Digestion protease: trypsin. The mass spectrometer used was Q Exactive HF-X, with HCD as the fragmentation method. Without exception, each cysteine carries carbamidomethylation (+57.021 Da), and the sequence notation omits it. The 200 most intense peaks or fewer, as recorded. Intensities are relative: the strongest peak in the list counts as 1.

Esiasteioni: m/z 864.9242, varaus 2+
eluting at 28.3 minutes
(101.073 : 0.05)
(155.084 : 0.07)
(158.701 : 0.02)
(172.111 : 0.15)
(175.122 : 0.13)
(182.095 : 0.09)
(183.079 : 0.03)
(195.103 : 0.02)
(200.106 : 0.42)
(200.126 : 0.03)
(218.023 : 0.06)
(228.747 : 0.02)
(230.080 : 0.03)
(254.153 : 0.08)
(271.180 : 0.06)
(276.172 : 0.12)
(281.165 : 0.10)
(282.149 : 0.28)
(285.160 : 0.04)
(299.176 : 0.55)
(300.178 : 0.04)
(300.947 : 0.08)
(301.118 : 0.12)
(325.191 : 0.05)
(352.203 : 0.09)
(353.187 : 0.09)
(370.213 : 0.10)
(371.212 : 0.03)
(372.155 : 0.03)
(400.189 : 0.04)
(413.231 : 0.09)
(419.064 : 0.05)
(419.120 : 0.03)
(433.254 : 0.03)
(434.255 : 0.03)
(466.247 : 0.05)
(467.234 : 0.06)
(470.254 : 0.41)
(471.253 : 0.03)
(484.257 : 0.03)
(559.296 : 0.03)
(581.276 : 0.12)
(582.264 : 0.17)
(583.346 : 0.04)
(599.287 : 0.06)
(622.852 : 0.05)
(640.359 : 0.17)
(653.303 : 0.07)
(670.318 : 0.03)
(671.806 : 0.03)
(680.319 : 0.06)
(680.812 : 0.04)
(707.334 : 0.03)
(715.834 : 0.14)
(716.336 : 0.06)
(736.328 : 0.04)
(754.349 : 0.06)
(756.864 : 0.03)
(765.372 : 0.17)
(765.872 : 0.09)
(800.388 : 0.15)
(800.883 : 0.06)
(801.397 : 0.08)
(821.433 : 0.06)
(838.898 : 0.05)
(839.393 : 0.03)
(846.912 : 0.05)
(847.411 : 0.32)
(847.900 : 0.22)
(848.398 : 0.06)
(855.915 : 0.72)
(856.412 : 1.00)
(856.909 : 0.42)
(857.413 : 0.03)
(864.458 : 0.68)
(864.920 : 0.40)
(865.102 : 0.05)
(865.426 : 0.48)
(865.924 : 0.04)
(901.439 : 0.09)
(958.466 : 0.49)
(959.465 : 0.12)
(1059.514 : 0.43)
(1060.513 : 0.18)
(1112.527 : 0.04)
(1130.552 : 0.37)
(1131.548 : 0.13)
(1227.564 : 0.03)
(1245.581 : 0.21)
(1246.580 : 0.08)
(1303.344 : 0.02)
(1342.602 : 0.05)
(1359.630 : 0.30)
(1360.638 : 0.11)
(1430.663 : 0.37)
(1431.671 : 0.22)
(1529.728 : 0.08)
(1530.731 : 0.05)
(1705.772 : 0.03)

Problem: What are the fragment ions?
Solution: 101.07: a1, 172.11: a2, 175.12: y1, 182.10: b2-H2O, 183.08: b2-NH3, 200.11: b2, 230.08: int. ND, 271.18: a3, 276.17: y2, 281.17: b3-H2O, 282.15: b3-NH3, 285.16: int. VAN, 299.18: b3, 300.18: b3 isotope, 301.12: int. AND, 352.20: b4-H2O, 353.19: b4-NH3, 370.21: b4, 372.16: int. ANDA, 400.19: int. VAND, 413.23: y3, 466.25: b5-H2O, 467.23: b5-NH3, 470.25: y4, 471.25: y4 isotope, 484.26: b5, 581.28: b6-H2O, 582.26: b6-NH3, 599.29: b6, 640.36: y6, 653.30: b7-NH3, 670.32: b7, 671.81: y13-NH3++, 680.32: y13++, 715.83: y14++, 716.34: y14++ isotope, 754.35: b8-NH3, 756.86: y15-NH3++, 765.37: y15++, 765.87: y15++ isotope, 800.39: y7, 801.40: y7 isotope, 855.92: precursor-H2O++, 856.41: precursor-NH3++, 856.91: precursor-NH3++ isotope, 857.41: precursor-NH3++ 2nd isotope, 864.92: precursor++, 865.43: precursor++ isotope, 865.92: precursor++ 2nd isotope, 901.44: y8, 958.47: y9, 959.47: y9 isotope, 1059.51: y10, 1060.51: y10 isotope, 1130.55: y11, 1131.55: y11 isotope, 1227.56: y12-H2O, 1245.58: y12, 1246.58: y12 isotope, 1342.60: y13-NH3, 1359.63: y13, 1360.64: y13 isotope, 1430.66: y14, 1431.67: y14 isotope, 1529.73: y15, 1530.73: y15 isotope

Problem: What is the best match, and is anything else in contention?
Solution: QAVANDATGTCGIGHTR (0.99)

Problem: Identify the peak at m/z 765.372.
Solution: m/z: 765.372 | Ion: y15++ | Description: the last 15 residues (VANDATGTCGIGHTR), charge 2+

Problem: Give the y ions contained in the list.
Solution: y1, y2, y3, y4, y6, y7, y8, y9, y10, y11, y12, y13, y14 and y15.

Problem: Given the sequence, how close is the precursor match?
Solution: Calculated m/z 864.9077 implies an error of +19.0 ppm.

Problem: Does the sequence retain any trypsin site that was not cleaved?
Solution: Zero missed sites.